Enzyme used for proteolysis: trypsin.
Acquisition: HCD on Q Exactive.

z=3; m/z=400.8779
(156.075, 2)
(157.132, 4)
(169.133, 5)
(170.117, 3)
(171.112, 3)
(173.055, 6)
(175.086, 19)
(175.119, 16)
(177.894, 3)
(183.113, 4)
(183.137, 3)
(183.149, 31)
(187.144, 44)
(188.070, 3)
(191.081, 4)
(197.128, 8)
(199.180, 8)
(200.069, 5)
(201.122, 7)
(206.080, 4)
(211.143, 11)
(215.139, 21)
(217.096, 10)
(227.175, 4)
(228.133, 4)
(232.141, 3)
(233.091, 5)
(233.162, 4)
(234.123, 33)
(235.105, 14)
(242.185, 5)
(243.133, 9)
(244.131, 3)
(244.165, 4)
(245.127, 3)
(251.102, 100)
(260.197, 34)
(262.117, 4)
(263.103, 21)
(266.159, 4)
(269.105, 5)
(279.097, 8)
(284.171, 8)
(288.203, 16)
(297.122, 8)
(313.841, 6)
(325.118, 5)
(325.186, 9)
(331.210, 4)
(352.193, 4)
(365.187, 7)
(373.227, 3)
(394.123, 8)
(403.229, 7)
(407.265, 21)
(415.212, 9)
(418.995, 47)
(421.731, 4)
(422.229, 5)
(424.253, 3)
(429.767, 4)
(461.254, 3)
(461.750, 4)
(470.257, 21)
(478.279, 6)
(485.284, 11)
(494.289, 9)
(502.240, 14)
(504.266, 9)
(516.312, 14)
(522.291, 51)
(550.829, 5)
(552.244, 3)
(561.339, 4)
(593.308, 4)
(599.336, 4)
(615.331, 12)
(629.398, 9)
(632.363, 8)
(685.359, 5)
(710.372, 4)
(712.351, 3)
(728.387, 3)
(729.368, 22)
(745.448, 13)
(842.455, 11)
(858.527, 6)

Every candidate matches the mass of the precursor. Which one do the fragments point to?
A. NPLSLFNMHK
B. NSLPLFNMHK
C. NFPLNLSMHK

C - NFPLNLSMHK. Ion matches (b and y): 3 for A, 2 for B and 10 for C.

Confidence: 99%
Annotation: 234.123 = a2 | 262.117 = b2 | 266.159 = y2-H2O | 284.171 = y2 | 313.841 = y8 3+ | 365.187 = y6 2+ | 415.212 = y3 | 421.731 = y7 2+ | 461.254 = y8-H2O 2+ | 461.750 = y8-NH3 2+ | 470.257 = y8 2+ | 502.240 = y4 | 615.331 = y5 | 712.351 = y6-NH3 | 729.368 = y6 | 842.455 = y7